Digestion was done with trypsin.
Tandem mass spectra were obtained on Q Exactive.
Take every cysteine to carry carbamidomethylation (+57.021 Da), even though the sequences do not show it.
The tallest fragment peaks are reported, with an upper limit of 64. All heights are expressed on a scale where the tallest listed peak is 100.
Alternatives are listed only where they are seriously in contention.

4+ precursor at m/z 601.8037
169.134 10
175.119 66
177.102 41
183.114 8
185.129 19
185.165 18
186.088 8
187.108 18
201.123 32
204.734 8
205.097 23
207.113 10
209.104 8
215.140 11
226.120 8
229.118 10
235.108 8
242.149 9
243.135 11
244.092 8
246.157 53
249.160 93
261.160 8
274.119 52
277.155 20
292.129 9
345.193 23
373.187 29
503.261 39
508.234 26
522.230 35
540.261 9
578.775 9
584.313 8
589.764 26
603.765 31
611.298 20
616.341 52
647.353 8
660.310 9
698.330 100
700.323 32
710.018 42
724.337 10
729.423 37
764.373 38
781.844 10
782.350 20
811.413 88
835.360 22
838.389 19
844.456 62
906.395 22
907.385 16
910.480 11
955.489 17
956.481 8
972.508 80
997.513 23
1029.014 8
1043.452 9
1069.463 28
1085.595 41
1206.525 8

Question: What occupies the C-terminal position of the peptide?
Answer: Arginine, i.e. R.

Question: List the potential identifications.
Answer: {"IYAESFRDEAHLQDILQEAR": 0.99}

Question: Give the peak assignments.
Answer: 175.119 -> y(1); 246.157 -> y(2); 503.261 -> y(4); 616.341 -> y(5); 729.423 -> y(6); 844.456 -> y(7); 972.508 -> y(8); 1085.595 -> y(9); 647.353 -> y(11)²⁺; 1029.014 -> y(17)²⁺; 710.018 -> y(18)³⁺; 764.373 -> y(19)³⁺; 277.155 -> b(2); 660.310 -> b(11)²⁺; 838.389 -> b(14)²⁺; 955.489 -> y(8)-NH3; 249.160 -> a(2); 201.123 -> internal-DI-CO; 207.113 -> internal-YA-CO; 209.104 -> internal-AH; 229.118 -> internal-DI; 235.108 -> internal-YA; 242.149 -> internal-LQ; 244.092 -> internal-QD

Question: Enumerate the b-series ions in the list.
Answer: b2, b11 and b14.

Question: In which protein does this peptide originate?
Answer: Phosphoglucomutase (pgm, Q1D2S8), residues 516 to 535.

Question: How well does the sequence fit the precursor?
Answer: Referenced to the computed m/z of 601.8027, the error is +1.6 ppm.